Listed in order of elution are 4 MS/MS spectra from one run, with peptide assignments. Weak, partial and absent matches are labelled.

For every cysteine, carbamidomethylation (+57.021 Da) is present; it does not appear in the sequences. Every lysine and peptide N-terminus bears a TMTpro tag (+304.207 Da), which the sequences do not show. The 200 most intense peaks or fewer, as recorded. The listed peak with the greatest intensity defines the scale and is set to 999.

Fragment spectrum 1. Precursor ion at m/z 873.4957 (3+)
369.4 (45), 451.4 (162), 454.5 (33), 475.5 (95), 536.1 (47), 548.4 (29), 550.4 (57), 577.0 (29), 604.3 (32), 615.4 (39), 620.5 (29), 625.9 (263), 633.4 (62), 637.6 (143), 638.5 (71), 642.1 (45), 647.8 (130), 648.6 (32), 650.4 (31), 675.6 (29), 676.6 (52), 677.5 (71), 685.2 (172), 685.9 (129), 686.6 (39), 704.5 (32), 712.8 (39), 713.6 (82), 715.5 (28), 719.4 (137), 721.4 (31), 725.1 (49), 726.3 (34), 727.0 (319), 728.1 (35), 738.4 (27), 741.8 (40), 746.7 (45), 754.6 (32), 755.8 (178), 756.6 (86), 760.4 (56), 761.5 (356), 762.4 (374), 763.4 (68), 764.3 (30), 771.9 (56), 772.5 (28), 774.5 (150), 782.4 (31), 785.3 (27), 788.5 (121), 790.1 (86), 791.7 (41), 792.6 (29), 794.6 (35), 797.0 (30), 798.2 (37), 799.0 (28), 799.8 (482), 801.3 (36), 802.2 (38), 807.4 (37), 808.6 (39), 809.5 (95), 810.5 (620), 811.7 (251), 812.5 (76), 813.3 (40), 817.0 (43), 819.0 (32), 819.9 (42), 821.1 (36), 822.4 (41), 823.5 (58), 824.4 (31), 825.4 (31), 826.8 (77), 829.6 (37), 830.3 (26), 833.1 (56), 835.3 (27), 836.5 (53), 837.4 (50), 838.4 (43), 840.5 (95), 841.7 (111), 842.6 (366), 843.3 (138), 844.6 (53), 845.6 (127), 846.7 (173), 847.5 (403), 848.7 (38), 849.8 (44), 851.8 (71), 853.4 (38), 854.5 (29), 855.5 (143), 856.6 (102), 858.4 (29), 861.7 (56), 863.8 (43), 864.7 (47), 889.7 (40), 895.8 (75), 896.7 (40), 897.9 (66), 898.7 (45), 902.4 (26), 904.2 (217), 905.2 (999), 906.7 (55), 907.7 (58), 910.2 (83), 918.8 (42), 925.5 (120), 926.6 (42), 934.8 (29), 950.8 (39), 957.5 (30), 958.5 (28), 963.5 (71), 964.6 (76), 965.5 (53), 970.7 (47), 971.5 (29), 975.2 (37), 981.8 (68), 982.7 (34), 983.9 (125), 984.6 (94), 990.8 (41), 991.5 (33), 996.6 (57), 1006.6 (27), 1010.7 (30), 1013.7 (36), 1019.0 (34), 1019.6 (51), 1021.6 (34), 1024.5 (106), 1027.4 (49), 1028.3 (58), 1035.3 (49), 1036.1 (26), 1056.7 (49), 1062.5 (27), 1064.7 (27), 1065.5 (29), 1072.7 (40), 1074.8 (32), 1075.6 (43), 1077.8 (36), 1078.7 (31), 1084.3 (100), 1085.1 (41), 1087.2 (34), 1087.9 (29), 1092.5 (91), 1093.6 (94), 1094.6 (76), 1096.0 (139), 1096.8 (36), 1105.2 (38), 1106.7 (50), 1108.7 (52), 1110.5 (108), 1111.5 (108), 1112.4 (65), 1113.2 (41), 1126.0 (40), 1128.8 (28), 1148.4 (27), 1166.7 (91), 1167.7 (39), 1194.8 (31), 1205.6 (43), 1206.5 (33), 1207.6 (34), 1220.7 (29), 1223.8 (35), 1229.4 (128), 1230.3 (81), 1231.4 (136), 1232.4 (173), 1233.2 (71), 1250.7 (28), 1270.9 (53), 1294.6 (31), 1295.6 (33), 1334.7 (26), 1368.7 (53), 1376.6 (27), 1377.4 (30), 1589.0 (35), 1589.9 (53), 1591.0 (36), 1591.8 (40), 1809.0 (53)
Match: GLKPMDSN[+0.9840]GLADPYVK - highly likely
What each peak is:
451.4  y1
475.5  b2
550.4  y2
625.9  b6++
685.2  y10++
713.6  y3
727.0  b8++
755.8  b9++
810.5  y4
811.7  y4 iso1
847.5  b11++
905.2  b12++
907.7  b3
925.5  y5
926.6  y5 iso1
996.6  y6
1166.7  y8
1167.7  y8 iso1
1250.7  b6
1368.7  y10
1809.0  b12

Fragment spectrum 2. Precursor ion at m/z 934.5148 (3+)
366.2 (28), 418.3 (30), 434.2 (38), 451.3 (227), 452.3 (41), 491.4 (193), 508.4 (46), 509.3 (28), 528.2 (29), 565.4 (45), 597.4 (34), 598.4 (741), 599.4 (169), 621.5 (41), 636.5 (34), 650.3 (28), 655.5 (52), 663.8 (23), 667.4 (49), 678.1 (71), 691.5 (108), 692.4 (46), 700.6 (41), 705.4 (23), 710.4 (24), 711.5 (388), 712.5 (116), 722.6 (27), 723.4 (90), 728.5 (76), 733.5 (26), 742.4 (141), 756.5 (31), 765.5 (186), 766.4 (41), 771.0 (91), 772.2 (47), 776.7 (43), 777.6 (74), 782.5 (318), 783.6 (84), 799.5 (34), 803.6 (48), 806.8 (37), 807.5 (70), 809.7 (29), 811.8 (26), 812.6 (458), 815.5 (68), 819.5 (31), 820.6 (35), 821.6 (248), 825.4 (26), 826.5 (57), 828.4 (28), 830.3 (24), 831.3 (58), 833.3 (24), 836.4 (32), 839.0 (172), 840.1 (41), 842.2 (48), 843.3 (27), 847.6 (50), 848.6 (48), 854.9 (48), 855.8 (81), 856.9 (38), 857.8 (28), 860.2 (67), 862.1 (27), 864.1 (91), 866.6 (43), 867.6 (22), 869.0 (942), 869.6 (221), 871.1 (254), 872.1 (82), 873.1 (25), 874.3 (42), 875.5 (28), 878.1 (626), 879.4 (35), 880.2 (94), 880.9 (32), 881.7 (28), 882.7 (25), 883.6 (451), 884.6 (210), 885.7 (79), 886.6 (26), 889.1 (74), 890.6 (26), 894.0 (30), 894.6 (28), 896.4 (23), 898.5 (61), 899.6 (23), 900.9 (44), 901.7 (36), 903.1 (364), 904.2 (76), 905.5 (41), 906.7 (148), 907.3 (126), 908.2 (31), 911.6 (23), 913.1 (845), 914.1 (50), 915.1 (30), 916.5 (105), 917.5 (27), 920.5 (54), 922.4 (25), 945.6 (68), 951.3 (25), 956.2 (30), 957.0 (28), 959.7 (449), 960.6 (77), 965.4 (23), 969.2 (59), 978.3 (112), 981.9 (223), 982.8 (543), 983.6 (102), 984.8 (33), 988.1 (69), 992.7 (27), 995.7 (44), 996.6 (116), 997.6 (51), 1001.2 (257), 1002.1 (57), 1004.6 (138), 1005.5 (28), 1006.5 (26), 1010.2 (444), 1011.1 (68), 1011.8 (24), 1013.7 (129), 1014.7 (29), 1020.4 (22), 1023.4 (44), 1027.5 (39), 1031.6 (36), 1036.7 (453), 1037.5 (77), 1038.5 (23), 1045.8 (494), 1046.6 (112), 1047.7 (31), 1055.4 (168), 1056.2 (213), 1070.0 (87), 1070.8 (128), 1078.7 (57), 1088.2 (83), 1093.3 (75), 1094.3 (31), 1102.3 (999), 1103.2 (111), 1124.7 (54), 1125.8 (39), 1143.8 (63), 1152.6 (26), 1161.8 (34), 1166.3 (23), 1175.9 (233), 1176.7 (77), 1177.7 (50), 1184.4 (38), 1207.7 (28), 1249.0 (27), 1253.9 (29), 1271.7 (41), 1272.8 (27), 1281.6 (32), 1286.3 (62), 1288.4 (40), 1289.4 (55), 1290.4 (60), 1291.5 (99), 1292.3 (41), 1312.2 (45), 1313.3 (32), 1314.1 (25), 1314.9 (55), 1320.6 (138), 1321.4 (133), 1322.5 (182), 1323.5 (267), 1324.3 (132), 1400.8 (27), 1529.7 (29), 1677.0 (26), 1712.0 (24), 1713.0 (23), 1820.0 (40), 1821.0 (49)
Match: EKDGSSSTEM[+15.9949]QLTAIFK selected as M+1 - almost certain
What each peak is:
451.3  y1
452.3  y1 iso1
491.4  b3++
598.4  y2
599.4  y2 iso1
711.5  y3
712.5  y3 iso1
742.4  y10-H2O++
765.5  b9++ or y4-NH3
782.5  y4
783.6  y4 iso1
883.6  y5
884.6  y5 iso1
903.1  b11++
959.7  b12++
996.6  y6
997.6  y6 iso1
1001.2  b13-H2O++
1010.2  b13++
1036.7  b14-H2O++
1045.8  b14++
1102.3  b15++
1124.7  y7
1175.9  b16++
1529.7  b9
1820.0  y14
1821.0  y14 iso1

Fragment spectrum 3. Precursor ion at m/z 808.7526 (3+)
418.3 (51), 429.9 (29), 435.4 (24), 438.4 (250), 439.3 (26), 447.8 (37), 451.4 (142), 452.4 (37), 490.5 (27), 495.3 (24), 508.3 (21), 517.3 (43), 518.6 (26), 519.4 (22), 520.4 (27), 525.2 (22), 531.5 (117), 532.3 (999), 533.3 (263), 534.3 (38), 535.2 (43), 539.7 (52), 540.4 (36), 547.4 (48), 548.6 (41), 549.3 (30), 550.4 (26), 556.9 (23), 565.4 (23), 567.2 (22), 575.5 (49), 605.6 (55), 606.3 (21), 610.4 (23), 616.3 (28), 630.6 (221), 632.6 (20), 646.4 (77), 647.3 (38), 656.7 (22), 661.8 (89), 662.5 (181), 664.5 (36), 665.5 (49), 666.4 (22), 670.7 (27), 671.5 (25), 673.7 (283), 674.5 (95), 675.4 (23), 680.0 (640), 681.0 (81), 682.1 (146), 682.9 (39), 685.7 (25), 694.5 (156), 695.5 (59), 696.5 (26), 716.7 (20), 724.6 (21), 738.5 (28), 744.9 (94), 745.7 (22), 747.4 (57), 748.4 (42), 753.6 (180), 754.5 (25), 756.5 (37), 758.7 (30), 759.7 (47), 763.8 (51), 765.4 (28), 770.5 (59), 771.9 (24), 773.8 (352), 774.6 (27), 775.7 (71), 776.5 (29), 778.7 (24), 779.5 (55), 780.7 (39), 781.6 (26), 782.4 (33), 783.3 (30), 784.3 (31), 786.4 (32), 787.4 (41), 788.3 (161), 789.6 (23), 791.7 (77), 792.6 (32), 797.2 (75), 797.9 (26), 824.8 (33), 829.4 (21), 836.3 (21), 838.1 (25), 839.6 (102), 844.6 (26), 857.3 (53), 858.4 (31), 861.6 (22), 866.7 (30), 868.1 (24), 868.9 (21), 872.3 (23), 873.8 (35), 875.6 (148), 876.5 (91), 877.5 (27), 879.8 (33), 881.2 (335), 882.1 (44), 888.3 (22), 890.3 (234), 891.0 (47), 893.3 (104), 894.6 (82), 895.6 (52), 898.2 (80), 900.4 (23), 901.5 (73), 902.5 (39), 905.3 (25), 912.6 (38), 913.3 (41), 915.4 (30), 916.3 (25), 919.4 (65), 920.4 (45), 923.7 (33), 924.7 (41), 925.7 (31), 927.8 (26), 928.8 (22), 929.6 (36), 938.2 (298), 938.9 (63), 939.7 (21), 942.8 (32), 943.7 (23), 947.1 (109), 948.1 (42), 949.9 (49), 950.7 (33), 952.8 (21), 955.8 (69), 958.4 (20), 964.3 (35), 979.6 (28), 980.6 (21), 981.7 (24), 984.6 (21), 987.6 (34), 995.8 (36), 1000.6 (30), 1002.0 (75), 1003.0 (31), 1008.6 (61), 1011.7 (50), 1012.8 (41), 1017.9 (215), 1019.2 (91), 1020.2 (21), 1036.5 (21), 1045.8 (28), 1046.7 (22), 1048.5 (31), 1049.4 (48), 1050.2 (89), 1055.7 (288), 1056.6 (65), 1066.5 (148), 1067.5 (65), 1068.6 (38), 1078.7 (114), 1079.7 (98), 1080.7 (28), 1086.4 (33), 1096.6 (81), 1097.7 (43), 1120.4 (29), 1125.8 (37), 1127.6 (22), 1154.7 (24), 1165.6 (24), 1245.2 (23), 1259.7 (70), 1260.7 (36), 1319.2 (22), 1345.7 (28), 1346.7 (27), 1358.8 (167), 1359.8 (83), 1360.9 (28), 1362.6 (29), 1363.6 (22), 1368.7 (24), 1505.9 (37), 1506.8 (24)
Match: LIYISSDYVFDGTNPPYR - almost certain
What each peak is:
418.3  b1
435.4  y3
531.5  b2
532.3  y4
533.3  y4 iso1
630.6  b8++
646.4  y5
647.3  y5 iso1
680.0  b9++
694.5  b3
695.5  b3 iso1
747.4  y6
753.6  b10++
839.6  b12++
881.2  b13-H2O++
890.3  b13++
938.2  b14-H2O++
947.1  b14++
981.7  b6
1066.5  y9
1067.5  y9 iso1
1078.7  b7-H2O
1079.7  b7-H2O iso1
1096.6  b7
1097.7  b7 iso1
1165.6  y10
1259.7  b8
1260.7  b8 iso1
1358.8  b9
1359.8  b9 iso1
1505.9  b10
1506.8  b10 iso1

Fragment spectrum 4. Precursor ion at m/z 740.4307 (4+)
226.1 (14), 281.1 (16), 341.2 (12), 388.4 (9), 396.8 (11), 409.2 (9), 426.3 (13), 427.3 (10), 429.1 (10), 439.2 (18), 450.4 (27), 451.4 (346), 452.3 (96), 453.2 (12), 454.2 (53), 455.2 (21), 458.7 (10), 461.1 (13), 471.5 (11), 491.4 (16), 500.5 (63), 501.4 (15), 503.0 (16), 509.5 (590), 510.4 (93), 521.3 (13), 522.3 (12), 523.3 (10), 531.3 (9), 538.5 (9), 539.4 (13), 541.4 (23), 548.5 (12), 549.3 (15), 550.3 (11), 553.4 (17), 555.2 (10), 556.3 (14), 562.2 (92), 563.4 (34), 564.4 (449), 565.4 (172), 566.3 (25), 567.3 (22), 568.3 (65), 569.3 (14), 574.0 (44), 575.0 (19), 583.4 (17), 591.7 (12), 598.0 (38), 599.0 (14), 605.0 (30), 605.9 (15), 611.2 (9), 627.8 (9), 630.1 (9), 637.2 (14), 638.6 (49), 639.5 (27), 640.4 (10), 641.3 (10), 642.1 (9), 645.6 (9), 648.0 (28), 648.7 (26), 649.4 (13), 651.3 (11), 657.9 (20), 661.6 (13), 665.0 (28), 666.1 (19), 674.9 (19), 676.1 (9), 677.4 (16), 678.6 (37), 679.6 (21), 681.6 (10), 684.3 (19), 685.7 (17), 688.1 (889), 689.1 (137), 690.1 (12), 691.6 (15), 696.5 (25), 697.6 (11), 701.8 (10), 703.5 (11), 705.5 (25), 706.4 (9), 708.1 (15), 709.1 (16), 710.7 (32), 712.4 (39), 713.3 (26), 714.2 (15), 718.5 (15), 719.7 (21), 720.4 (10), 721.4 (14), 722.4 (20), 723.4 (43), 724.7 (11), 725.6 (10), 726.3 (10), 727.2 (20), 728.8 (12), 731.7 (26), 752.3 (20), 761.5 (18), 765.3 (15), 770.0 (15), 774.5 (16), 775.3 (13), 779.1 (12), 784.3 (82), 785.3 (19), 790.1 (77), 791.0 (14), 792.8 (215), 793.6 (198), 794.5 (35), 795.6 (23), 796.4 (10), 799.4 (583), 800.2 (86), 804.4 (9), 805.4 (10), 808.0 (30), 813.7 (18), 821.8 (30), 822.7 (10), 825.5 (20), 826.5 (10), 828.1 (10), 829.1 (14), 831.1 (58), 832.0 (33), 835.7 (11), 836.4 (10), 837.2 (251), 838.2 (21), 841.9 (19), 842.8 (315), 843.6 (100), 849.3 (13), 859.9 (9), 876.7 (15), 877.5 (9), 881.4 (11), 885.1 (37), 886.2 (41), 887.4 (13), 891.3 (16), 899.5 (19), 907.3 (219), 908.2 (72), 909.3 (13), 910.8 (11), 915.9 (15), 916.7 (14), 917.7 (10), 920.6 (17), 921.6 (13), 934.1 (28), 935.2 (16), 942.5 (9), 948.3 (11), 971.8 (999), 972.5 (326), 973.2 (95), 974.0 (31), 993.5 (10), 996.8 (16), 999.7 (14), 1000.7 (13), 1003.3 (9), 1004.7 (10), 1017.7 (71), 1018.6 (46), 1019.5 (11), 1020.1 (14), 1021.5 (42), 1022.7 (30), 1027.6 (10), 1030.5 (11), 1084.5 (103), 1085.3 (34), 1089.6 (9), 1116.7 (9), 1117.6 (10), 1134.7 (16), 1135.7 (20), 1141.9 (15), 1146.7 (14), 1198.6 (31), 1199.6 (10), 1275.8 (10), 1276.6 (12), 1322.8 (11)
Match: VFDEFKPLVEEPQN[+0.9840]LIK - about even or VFDEFKPLVEEPQ[+0.9840]NLIK - about even
The fragments leave the site open.
What each peak is (first sequence):
451.4  y1
452.3  y1 iso1
509.5  y6++
564.4  y2
565.4  y2 iso1
688.1  y9++ or b6++
784.3  b8-H2O++ or y11-H2O++
842.8  b9++
907.3  b10++
971.8  b11++
1017.7  y6
1018.6  y6 iso1
1084.5  b13++

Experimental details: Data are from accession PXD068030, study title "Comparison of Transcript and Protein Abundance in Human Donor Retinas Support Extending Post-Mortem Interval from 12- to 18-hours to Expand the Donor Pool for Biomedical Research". Sample species: Homo sapiens. The sample: material: retina (macular punch inferior to fovea); mixed in multiplex: post-mortem interval 12 h and 18 h, 7 donors; fraction: high pH fraction 30% acetonitrile. Protease for the digest: trypsin. Acquisition: CID on Orbitrap Eclipse. Fragment masses are of low resolution, good to about 0.5 m/z.